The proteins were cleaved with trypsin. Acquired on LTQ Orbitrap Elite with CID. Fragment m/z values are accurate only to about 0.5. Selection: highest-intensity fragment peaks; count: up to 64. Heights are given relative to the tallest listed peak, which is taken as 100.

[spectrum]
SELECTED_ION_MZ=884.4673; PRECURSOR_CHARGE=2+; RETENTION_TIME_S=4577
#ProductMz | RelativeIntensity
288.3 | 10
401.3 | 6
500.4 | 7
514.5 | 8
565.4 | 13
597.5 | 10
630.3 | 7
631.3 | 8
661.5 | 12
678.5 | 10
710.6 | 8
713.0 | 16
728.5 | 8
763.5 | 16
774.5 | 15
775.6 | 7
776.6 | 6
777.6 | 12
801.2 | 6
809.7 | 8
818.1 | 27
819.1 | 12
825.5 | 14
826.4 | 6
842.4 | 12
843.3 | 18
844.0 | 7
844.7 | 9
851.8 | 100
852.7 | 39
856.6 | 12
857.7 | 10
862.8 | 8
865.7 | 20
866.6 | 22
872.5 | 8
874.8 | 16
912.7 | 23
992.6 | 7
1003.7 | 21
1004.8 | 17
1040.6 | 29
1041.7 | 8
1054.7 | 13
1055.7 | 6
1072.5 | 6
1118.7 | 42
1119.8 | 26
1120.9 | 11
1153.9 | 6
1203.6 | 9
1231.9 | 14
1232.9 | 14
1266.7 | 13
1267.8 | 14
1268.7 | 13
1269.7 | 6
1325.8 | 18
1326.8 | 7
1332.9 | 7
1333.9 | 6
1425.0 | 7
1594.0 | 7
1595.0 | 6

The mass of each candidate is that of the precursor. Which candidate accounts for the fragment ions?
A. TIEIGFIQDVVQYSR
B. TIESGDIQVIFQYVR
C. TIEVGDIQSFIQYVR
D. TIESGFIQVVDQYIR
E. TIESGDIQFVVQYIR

Candidate C: TIEVGDIQSFIQYVR. b and y ions that find a matching peak: 8 for A, 8 for B, 16 for C, 5 for D and 7 for E.

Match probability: 0.99
Matched peaks:
  565.4 y4
  678.5 y5
  825.5 y6
  912.7 y7
  1040.6 y8
  1153.9 y9
  1325.8 y11
  1425.0 y12
  713.0 y12^2+
  777.6 y13^2+
  500.4 b5
  728.5 b7
  856.6 b8
  1203.6 b11
  1594.0 b14
  661.5 y5-17
  597.5 b6-18
  710.6 b7-18
  1072.5 b10-18
  826.4 y6 isotope
  1041.7 y8 isotope
  1326.8 y11 isotope
  1595.0 b14 isotope